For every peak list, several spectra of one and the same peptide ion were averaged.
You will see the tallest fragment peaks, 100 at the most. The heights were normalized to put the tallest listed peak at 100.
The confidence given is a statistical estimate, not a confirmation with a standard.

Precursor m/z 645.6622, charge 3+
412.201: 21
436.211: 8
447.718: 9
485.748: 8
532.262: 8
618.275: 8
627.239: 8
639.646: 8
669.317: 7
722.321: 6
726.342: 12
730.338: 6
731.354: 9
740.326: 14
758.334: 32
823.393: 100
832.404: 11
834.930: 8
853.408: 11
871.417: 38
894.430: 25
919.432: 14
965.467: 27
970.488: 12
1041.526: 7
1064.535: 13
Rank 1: EHGFSSLIVAAPGHEVER, 99%
PTMs: none
Formula: C85H131N25O27
Monoisotopic mass: 1933.9646 Da
Explained intensity: 89%
Order not fixed by the main ion series: E1-H2, G3-L7, E15-R18
Assignments:
m/z 412.20: y7++
m/z 436.21: b8++
m/z 447.72: y8++
m/z 485.75: b9++
m/z 532.26: y4
m/z 627.24: b6-H2O
m/z 639.65: precursor-H2O+++
m/z 669.32: y5
m/z 726.34: y6
m/z 730.34: a7
m/z 740.33: b7-H2O
m/z 758.33: b7
m/z 823.39: y7
m/z 834.93: y16++
m/z 853.41: b8-H2O
m/z 871.42: b8
m/z 894.43: y8
m/z 965.47: y9
m/z 970.49: b9
m/z 1041.53: b10
m/z 1064.54: y10

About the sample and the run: Organism(s): Zea mays. Method used for fragmentation: CID.